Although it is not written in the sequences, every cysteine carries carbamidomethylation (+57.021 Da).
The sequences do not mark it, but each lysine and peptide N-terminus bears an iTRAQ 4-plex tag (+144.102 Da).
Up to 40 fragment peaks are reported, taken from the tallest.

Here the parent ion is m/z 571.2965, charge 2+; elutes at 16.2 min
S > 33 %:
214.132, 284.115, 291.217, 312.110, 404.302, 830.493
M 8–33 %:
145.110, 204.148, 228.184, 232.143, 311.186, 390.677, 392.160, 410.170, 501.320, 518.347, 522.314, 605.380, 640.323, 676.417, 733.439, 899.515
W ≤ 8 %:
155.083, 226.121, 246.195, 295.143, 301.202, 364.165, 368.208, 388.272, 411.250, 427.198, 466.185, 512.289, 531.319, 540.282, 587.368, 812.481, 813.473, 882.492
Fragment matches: 291.217 -> y1 +K; 404.302 -> y2 +L; 518.347 -> y3 +N; 605.380 -> y4 +S; 676.417 -> y5 +A; 733.439 -> y6 +G; 830.493 -> y7 +P; 312.110 -> b1 +S(ph); 466.185 -> b3 +PG; 501.320 -> y3-NH3; 587.368 -> y4-H2O; 812.481 -> y7-H2O; 813.473 -> y7-NH3; 311.186 -> b2-H3PO4; 368.208 -> b3-H3PO4; 640.323 -> b6-H3PO4; 284.115 -> a1; 522.314 -> precursor-H3PO4++; 155.083 -> internal-PG; 226.121 -> internal-PGA; 427.198 -> internal-PGASN; 540.282 -> internal-PGASNL; 145.110 -> intact tag
Hits:
1) S(ph)PGASNLK | very high, 99%
Elemental formula: C40[13C]6H81N12[15N]2O17P | Theoretical neutral mass: 1140.5784 Da | Mass error: +0.1 ppm | Cleavages seen: 7 of 7 | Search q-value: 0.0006 | Source protein: Nuclear factor NF-kappa-B p100 subunit (NFKB2, Q00653) | Position in protein: 222-229 | Stretches of unproven order: none

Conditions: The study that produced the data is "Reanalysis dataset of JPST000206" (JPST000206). The origin of the sample is Homo sapiens. The sample: strain: HCT116; material: cells; extract: IMAC phosphopeptide enrichment; itraq mix: metastatic clone (116, 117) and non-metastatic parent clone (114, 115). Peptides were produced with trypsin as the protease. The spectra were recorded on LTQ Orbitrap Velos.